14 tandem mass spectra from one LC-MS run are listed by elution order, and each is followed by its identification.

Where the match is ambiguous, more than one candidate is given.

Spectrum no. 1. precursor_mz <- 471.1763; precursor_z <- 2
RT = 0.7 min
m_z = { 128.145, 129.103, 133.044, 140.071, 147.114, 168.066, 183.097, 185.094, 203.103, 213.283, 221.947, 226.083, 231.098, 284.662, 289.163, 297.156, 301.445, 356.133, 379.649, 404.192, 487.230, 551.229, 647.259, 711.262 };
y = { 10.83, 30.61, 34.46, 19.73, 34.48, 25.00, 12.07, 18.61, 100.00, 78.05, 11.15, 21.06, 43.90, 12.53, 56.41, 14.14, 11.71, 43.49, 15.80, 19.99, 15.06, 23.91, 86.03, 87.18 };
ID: TEC(+57.02)M(+15.99)DNR (confidence 0.98)
Identified fragments:
mz,ion
203.103,a2
711.262,y5
647.259,y5-CH4SO
289.163,y2
231.098,b2
356.133,y5²⁺
133.044,immonium C(cam)
551.229,y4
404.192,y3
487.230,y4-CH4SO

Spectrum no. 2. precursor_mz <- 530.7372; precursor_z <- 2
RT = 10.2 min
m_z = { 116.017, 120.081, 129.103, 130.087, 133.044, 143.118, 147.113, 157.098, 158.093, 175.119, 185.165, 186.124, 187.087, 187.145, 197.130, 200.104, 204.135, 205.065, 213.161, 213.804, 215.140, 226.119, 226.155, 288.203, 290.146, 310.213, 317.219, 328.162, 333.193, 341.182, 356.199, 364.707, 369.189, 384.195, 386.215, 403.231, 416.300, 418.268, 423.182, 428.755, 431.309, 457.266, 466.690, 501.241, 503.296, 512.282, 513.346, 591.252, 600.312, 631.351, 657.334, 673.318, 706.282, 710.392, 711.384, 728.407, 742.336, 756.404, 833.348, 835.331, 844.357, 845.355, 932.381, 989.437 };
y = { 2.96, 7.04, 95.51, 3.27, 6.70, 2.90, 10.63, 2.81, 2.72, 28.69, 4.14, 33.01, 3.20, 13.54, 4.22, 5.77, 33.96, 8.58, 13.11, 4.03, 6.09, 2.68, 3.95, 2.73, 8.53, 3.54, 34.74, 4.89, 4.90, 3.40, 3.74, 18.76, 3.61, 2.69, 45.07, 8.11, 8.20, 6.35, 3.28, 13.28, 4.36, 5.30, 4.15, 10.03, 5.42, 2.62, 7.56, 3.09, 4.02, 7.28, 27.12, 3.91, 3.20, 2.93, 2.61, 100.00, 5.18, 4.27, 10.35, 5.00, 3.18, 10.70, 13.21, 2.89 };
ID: KPEDWDDR (confidence 0.90)
Identified fragments:
mz,ion
175.119,y1
932.381,y7
290.146,y2
835.331,y6
466.690,y7²⁺
226.155,b2
706.282,y5
591.252,y4
158.093,y1-NH3

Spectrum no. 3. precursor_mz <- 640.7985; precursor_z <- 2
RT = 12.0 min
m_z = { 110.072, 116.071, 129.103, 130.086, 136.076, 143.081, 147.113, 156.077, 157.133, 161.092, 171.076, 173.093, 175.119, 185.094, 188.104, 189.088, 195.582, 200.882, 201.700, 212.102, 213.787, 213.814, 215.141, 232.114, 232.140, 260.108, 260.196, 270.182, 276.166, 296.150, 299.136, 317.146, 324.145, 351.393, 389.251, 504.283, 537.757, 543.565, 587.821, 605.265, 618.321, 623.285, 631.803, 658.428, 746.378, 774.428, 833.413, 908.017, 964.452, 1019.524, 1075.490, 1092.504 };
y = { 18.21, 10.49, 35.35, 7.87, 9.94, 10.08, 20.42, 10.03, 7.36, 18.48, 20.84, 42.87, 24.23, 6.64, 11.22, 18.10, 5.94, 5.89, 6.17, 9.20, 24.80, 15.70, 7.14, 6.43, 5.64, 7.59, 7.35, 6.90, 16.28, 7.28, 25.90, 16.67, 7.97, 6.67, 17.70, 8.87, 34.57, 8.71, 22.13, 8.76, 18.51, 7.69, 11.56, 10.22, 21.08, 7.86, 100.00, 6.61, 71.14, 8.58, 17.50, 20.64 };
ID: STQMSQNDITR (confidence 0.99)
Identified fragments:
mz,ion
833.413,y7
964.452,y8
537.757,y9-H2O²⁺
299.136,b3-H2O
175.119,y1
746.378,y6
171.076,b2-H2O
1092.504,y9
618.321,y5
161.092,a2
189.088,b2
389.251,y3
1075.490,y9-NH3
317.146,b3
276.166,y2
504.283,y4
260.108,internal QM
215.141,internal IT

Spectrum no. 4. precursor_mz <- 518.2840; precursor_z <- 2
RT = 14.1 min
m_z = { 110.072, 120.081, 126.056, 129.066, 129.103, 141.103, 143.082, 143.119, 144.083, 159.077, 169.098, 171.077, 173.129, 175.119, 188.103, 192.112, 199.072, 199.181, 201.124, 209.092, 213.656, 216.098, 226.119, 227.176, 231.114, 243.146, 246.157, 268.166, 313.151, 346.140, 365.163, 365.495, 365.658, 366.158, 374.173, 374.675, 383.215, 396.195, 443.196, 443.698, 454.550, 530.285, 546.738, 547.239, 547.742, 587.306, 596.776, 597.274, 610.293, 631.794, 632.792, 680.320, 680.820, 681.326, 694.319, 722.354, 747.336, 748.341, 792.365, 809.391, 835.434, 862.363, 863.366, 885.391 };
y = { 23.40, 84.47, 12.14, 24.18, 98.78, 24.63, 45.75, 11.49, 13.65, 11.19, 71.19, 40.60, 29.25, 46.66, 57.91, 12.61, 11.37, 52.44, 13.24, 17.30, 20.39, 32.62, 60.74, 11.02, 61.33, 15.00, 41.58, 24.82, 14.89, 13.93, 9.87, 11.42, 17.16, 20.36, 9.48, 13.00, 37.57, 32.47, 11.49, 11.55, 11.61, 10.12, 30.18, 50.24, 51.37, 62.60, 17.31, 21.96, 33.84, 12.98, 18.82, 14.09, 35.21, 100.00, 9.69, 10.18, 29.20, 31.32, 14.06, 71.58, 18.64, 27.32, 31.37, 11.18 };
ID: LIQAGTNYR (confidence 0.99)
Identified fragments:
mz,ion
681.326,y6
809.391,y7
199.181,a2
175.119,y1
610.293,y5
396.195,y7-H2O²⁺
792.365,y7-NH3
227.176,b2

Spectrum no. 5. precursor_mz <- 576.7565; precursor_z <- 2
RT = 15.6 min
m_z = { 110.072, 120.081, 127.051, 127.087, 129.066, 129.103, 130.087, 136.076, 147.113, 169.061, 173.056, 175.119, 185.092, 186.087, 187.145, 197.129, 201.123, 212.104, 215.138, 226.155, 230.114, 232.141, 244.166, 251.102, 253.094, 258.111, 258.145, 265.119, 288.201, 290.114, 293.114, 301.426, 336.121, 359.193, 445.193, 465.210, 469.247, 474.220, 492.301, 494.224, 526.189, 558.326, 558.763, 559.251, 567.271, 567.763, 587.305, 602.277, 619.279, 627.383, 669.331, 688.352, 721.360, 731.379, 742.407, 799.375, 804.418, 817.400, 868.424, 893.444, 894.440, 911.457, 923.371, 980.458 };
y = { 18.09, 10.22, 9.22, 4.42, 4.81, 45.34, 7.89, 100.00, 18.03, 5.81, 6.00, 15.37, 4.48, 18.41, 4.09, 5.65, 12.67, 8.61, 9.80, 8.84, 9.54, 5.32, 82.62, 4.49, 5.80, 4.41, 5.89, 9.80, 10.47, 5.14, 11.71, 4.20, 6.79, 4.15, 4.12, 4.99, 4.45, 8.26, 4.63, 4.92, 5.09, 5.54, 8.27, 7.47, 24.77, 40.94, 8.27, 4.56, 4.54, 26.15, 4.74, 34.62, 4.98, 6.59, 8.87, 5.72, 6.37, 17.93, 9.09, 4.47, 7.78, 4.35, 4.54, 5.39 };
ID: GDYETIDDPK (confidence 0.99)
Identified fragments:
mz,ion
136.076,immonium Y
244.166,y2
129.103,y1-H2O
688.352,y6
147.113,y1
817.400,y7
226.155,y2-H2O
587.305,y5
474.220,y4
130.087,y1-NH3
336.121,b3
173.056,b2
980.458,y8
359.193,y3
445.193,internal TIDD

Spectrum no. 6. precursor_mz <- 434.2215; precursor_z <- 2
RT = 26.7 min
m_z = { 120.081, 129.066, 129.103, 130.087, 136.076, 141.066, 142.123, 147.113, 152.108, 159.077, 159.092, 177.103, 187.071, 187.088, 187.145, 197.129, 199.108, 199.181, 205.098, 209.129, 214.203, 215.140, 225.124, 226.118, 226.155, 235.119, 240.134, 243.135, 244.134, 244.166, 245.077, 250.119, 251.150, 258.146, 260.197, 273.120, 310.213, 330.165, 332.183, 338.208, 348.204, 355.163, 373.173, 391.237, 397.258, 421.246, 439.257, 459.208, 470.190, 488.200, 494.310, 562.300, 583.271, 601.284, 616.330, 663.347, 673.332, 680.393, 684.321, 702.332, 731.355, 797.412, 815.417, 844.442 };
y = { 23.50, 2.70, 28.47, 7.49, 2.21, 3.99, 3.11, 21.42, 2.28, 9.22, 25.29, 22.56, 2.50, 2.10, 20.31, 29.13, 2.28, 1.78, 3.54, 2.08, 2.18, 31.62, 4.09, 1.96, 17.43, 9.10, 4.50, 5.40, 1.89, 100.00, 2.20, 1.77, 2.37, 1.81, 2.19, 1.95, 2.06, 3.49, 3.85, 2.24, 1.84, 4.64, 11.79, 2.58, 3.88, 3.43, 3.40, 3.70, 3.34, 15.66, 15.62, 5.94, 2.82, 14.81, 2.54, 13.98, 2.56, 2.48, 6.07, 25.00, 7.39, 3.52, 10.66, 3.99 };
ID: GFTGNFPK (confidence 0.99)
Identified fragments:
mz,ion
244.166,y2
129.103,y1-H2O
120.081,immonium F
177.103,a2
147.113,y1
226.155,y2-H2O
663.347,y6
130.087,y1-NH3
562.300,y5
205.098,b2
391.237,y3
187.088,b2-H2O
273.120,internal TGN

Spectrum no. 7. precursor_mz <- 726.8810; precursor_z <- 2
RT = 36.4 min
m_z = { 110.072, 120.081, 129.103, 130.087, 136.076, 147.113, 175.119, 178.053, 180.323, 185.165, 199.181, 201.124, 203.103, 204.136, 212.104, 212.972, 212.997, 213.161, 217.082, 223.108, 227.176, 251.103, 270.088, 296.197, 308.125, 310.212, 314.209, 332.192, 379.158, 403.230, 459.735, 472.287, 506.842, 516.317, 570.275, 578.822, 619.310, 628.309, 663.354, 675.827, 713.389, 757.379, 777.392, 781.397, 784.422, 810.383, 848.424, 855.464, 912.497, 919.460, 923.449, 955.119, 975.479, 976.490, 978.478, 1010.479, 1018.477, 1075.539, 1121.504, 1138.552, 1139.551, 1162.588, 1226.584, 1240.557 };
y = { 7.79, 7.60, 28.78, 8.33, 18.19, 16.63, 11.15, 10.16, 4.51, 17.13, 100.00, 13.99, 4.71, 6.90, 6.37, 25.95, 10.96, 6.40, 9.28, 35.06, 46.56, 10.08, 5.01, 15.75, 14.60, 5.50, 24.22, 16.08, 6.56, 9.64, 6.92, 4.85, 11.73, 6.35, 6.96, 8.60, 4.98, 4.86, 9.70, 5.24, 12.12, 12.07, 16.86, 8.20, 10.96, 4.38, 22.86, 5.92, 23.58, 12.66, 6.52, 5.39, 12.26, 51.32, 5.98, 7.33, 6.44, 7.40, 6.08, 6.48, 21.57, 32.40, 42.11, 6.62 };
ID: LISYGAANM(+15.99)LAGQK (confidence 0.99)
Identified fragments:
mz,ion
199.181,a2
976.490,y10
227.176,b2
1226.584,y12
223.108,internal SY-CO
1162.588,y12-CH4SO
129.103,y1-H2O
314.209,b3
848.424,y8
1139.551,y11
136.076,immonium Y
777.392,y7
147.113,y1
332.192,y3
296.197,b3-H2O
308.125,internal SYG
201.124,internal IS
919.460,y9
713.389,y7-CH4SO
251.103,internal SY
663.354,y6
403.230,y4
130.087,y1-NH3
570.275,y11²⁺
379.158,internal SYGA
516.317,y5
855.464,y9-CH4SO

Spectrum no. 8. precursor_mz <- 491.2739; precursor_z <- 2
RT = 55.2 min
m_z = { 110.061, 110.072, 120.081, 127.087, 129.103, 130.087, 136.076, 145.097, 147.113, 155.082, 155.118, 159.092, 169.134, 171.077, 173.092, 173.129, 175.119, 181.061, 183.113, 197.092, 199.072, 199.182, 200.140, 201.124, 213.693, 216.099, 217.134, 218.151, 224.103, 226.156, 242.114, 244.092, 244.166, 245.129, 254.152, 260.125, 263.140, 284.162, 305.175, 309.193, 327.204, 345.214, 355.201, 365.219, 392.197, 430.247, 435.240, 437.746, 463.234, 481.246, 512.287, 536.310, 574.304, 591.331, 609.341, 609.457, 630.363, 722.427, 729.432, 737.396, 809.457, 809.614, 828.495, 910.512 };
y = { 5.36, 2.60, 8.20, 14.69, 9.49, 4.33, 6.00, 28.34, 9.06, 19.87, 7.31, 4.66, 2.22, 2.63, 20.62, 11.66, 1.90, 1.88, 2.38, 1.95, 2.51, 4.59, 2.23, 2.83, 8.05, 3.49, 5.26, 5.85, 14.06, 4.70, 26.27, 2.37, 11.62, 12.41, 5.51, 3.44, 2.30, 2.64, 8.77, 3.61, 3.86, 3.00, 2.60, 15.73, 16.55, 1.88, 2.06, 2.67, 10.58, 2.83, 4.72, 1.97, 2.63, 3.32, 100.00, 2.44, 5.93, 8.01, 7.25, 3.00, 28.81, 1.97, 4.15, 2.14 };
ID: ATSIPFFAK (confidence 0.99)
Identified fragments:
mz,ion
609.341,y5
809.457,y7
145.097,a2
242.114,b3-H2O
173.092,b2
155.082,b2-H2O
392.197,internal PFF
365.219,y3
245.129,internal PF
463.234,internal PFFA
129.103,y1-H2O
147.113,y1
305.175,y5²⁺
120.081,immonium F
722.427,y6
218.151,y2
217.134,internal PF-CO
512.287,y4
130.087,y1-NH3
260.125,b3
201.124,y2-NH3
355.201,b4-H2O
200.140,y2-H2O
910.512,y8
Probable co-eluting peptide: GPVVSLWPK, 2+, precursor 491.79. Ions: y2 244.166, b3 254.152, y3 430.247, y5 630.363, y6 729.432, y7 828.495

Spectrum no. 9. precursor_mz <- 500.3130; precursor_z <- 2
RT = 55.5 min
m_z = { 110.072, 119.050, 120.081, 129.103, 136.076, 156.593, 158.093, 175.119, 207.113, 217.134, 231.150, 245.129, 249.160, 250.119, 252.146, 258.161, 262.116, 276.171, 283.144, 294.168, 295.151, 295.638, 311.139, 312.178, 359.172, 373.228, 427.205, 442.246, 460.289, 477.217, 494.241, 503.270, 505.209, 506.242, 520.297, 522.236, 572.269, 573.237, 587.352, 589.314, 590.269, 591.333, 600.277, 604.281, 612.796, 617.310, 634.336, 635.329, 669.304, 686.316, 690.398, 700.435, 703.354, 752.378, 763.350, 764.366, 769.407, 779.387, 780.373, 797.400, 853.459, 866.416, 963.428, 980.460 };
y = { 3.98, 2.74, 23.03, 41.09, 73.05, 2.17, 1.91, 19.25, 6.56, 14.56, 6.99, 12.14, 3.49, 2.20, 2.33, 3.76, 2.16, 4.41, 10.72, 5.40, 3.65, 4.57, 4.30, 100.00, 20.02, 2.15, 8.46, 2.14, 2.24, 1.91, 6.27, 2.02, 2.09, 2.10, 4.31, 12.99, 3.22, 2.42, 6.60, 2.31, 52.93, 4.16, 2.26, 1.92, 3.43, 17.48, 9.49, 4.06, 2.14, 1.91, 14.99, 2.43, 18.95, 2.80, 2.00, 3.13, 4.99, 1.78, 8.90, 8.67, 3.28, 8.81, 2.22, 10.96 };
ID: LSVLVLEAR (confidence 0.90)
Identified fragments:
mz,ion
175.119,y1
587.352,y5
700.435,y6
158.093,y1-NH3
Probable co-eluting peptide: KFPFNYIYDHR, 3+, precursor 500.59. Ions: b2 276.171, y2 312.178, y3 427.205, y4 590.269, b5 634.336, y5 703.354, b6 797.400, y6 866.416, y7 980.460

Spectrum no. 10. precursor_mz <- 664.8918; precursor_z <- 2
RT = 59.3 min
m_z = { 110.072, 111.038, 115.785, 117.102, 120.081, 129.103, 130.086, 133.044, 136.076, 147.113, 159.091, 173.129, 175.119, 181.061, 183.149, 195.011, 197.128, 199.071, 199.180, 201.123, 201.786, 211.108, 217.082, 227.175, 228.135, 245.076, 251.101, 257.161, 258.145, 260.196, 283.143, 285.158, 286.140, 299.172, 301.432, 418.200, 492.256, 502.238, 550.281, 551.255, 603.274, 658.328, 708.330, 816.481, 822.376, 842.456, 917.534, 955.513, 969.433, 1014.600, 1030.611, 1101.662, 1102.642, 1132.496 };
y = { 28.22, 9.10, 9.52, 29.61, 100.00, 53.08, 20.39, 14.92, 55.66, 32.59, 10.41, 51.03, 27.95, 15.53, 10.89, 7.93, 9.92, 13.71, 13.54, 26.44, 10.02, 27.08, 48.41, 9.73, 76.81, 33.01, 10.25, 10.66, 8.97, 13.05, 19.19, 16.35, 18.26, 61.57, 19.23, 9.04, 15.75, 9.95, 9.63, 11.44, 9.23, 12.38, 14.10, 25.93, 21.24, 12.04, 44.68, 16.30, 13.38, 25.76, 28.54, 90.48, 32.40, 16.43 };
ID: VQALTTDINLIK (confidence 0.99)
Identified fragments:
mz,ion
1101.662,y10
228.135,b2
299.172,b3
129.103,y1-H2O
917.534,y8
147.113,y1
1030.611,y9
211.108,b2-NH3
816.481,y7
130.086,y1-NH3
260.196,y2
842.456,b8

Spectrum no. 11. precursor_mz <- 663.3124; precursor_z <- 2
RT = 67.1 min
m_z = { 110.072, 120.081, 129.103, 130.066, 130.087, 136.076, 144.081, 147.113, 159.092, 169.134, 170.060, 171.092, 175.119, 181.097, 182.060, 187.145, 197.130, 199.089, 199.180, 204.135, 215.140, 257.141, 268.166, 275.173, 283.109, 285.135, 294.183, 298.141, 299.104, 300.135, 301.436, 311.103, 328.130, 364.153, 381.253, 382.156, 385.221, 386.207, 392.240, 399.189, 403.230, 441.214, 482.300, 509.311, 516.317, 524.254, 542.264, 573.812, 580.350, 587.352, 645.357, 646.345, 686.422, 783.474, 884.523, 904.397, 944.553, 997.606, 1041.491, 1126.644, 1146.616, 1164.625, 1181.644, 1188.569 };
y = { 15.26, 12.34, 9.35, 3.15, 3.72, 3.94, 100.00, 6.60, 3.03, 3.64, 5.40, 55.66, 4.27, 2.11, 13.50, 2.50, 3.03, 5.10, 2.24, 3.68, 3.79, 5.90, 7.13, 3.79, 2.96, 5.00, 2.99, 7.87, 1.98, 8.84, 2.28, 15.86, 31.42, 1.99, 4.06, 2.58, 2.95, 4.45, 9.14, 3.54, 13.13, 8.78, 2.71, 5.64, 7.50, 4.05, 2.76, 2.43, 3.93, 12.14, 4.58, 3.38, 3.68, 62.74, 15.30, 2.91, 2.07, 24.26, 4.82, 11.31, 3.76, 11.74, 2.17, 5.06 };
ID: HFDFDLEQFK (confidence 0.90)
Identified fragments:
mz,ion
110.072,immonium H
120.081,immonium F
129.103,y1-H2O
147.113,y1
257.141,a2
1188.569,y9
285.135,b2
1041.491,y8
130.087,y1-NH3
294.183,y2
382.156,b3-H2O

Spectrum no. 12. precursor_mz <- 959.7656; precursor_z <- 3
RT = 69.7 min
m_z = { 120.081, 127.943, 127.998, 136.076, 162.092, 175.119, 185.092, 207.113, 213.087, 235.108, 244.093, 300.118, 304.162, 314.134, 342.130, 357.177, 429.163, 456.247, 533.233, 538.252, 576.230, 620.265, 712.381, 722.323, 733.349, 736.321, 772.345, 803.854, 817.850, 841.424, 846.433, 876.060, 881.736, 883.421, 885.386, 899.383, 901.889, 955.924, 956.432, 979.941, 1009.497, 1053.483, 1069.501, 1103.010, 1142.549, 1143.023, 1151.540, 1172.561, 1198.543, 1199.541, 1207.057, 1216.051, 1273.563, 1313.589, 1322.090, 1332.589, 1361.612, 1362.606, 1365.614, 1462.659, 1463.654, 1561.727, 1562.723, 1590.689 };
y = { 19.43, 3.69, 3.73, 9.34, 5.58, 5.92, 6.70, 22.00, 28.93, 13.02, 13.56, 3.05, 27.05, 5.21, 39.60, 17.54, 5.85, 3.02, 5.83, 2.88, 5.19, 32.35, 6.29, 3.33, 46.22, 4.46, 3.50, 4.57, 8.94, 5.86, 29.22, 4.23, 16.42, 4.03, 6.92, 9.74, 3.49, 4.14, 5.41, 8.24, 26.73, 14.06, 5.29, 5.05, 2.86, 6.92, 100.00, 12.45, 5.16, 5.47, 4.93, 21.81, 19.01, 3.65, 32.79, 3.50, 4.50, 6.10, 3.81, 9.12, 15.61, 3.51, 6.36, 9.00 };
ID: FSPDEPVFRPDGNSC(+57.02)YYILSNDER (confidence 0.99)
Identified fragments:
mz,ion
1151.540,y19²⁺
733.349,y6
342.130,internal PDE
1322.090,y22²⁺
620.265,y5
846.433,y7
213.087,internal PD
304.162,y2
1009.497,y8
207.113,a2
1216.051,y20²⁺
120.081,immonium F
1273.563,y21²⁺
881.736,y22³⁺
1053.483,y17²⁺
235.108,b2
136.076,immonium Y
1590.689,y13
979.941,y16²⁺
1143.023,y19-NH3²⁺
185.092,internal SP
712.381,internal PVFRPD
175.119,y1
429.163,internal SPDE
533.233,y4
576.230,b5
1103.010,y18²⁺
1207.057,y20-H2O²⁺
1365.614,y23²⁺
1313.589,y22-NH3²⁺
772.345,b7
1332.589,y10
901.889,y15²⁺
300.118,internal SPD
538.252,internal PDEPV

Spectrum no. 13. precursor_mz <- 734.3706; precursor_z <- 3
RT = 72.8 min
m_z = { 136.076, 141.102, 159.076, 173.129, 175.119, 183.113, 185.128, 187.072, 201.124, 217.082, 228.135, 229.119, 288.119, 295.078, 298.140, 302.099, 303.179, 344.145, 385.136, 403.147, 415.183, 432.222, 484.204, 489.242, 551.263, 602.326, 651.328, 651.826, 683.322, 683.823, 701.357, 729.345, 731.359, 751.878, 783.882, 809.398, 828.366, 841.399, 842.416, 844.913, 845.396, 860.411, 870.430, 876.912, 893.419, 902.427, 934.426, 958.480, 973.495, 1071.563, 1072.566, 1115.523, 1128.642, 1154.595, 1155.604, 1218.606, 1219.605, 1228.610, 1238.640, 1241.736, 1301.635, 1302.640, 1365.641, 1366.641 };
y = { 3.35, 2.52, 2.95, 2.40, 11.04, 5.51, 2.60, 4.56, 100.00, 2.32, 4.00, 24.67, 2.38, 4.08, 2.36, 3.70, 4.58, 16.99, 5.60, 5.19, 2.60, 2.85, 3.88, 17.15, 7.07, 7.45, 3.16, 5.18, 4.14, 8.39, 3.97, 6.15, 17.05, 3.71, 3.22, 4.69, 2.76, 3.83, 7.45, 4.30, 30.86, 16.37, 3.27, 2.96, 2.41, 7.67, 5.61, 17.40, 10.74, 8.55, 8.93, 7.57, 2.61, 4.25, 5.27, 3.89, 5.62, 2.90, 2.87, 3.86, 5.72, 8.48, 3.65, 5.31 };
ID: IAAETDQIGTDIIEELGEQR (confidence 0.99)
Identified fragments:
mz,ion
489.242,y4
731.359,y6
860.411,y7
175.119,y1
973.495,y8
1302.640,y11
1115.523,b11
602.326,y5
842.416,b8
729.345,b7
651.826,y11²⁺
303.179,y2
1228.610,b12
432.222,y3
185.128,b2

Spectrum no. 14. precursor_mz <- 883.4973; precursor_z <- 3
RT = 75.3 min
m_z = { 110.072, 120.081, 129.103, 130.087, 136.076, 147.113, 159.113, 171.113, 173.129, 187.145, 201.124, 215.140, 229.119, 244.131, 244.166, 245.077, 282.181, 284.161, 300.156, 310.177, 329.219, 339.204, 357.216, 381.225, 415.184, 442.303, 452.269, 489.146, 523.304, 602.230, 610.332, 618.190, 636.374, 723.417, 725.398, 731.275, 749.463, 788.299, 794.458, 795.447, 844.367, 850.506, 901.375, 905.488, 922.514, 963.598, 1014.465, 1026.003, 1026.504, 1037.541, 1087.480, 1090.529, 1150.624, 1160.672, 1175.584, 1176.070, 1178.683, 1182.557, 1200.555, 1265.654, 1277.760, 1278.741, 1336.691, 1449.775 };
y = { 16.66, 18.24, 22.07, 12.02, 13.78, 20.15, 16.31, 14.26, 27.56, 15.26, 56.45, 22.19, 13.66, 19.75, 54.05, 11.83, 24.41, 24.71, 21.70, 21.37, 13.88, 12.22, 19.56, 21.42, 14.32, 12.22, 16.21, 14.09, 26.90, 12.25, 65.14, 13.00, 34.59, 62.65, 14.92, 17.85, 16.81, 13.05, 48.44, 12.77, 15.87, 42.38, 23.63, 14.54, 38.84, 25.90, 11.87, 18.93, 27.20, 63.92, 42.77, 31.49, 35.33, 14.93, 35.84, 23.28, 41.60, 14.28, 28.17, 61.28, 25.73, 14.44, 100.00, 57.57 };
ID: ITSITELVDANTLVNTLTLGGLVYK (confidence 0.90)
Identified fragments:
mz,ion
794.458,y15-H2O²⁺
850.506,y8
1178.683,y11
636.374,y6
963.598,y9
1277.760,y12
284.161,b3-H2O
215.140,b2
129.103,y1-H2O
310.177,y2
147.113,y1
749.463,y7
187.145,a2
1160.672,y11-H2O
136.076,immonium Y
130.087,y1-NH3
Probable co-eluting peptide: LSVGLEDEEDIIADLDQALSAAHPK, 3+, precursor 883.78. Ions: b2 201.124, y2 244.166, b4 357.216, y3 381.225, y5 523.304, y6 610.332, y7 723.417, y9 922.514, y10 1037.541, b10 1087.480, y11 1150.624, y12 1265.654, y13 1336.691, y14 1449.775

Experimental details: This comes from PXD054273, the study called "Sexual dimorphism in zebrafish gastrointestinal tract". The sample derives from Danio rerio. Enzyme used for proteolysis: trypsin. Setup: Q Exactive HF, HCD.